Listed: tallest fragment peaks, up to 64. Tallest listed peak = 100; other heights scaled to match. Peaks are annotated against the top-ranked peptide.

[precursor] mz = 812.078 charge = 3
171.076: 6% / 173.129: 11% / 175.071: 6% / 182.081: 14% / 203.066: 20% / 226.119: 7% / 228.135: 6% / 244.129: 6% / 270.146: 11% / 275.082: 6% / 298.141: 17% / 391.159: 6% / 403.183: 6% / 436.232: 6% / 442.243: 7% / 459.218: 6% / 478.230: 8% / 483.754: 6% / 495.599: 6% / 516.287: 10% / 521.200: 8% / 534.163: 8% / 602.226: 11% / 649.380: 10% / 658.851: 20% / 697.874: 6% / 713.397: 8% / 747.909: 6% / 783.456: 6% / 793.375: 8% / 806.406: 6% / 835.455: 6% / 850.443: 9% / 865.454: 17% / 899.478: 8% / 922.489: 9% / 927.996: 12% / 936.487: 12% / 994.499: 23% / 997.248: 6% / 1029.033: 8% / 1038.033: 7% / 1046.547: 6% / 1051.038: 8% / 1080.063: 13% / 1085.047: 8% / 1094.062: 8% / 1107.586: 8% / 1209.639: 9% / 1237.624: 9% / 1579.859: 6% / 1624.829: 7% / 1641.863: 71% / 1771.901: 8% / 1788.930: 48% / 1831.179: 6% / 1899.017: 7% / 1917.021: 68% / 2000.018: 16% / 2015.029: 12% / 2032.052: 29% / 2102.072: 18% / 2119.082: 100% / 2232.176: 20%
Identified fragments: a2 at 175.07, b2 at 203.07, int. DK at 244.13, b3-H2O at 298.14, b4 at 403.18, int. SDKF at 478.23, y11(2+) at 658.85, b7 at 793.38, p-NH3(3+) at 806.41, y9 at 1046.55, y18-H2O(2+) at 1051.04, b19-H2O(2+) at 1085.05, b19(2+) at 1094.06, y19-H2O(2+) at 1107.59, y14-NH3 at 1624.83, y14 at 1641.86, y15-NH3 at 1771.90, y15 at 1788.93, y16-H2O at 1899.02, y16 at 1917.02, b17 at 2015.03, y17 at 2032.05, y18-NH3 at 2102.07, y18 at 2119.08, y19 at 2232.18
Possible identities:
1. DSISDKFPVENRERLVETAQT, probability 0.99
Matched intensity: 60% | Source protein: T-complex protein 1 subunit epsilon (cct-5, P47209) | Position in protein: 150-170 | Species: Caenorhabditis elegans | Measured neutral mass: 2433.212 Da | Peptide ends: one end was not made by the enzyme

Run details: Biological source: Caenorhabditis elegans. Conditions of this sample: strain: syp-4::ha(ie29); gfp::cosa-1(meIs8); genotype: HA-tagged SYP-4, GFP-tagged COSA-1; material: meiotic nuclei from germline; time: young adult (48 hours after L1); medium: peptone-enriched nematode growth medium with E. coli OP50; treatment: bait: anti-HA antibody (SYP-4::HA); extract: anti-HA immunoprecipitation, in-gel digestion. The proteins underwent chymotrypsin digestion.